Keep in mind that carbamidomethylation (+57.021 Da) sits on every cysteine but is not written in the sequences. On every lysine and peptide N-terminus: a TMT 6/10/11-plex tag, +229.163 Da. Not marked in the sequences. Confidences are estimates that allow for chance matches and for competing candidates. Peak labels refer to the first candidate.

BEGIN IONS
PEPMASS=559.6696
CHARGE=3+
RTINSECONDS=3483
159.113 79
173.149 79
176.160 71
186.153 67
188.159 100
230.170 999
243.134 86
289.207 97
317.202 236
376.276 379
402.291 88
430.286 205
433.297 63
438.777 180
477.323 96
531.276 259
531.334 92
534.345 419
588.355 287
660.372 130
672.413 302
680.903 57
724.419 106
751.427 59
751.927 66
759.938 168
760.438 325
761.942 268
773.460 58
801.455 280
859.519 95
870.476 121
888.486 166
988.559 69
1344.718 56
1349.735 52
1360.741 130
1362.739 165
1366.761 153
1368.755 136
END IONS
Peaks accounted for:
376.276	y1 +K
477.323	y2 +T
534.345	y3 +G
438.777	y6^2 +SVR
680.903	y10^2
317.202	b1 +S
430.286	b2 +I
672.413	b4 +EL
801.455	b5 +E
888.486	b6 +S
859.519	y6-NH3
988.559	y7-NH3
870.476	b6-H2O
289.207	a1
402.291	a2
531.334	a3
773.460	a5
243.134	int IE
230.170	whole tag
Putative peptide: SIELESVRGTK
Conf.: 0.99
Modified residues: only the fixed ones; Elemental formula: C67[13C]8H131N17[15N]2O23; Theoretical neutral mass: 1675.9874 Da; Precursor mass error: -0.3 ppm; Matched intensity: 59%; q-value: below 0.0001; Organism: Mus musculus

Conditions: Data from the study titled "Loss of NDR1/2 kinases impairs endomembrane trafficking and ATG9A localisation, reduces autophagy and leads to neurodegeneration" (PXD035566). Material from Mus musculus was analysed. Sample details: strain: C57BL/6J background; material: hippocampus; time: postnatal day 20; extract: total proteome (phospho-enrichment flow-through), high-pH reversed-phase fraction; tmt mix: 5 control and 5 Ndr1/2 double knockout hippocampi; fraction: high-pH fraction 4. Proteins were proteolysed with trypsin. Spectra from Orbitrap Eclipse, fragmentation method HCD.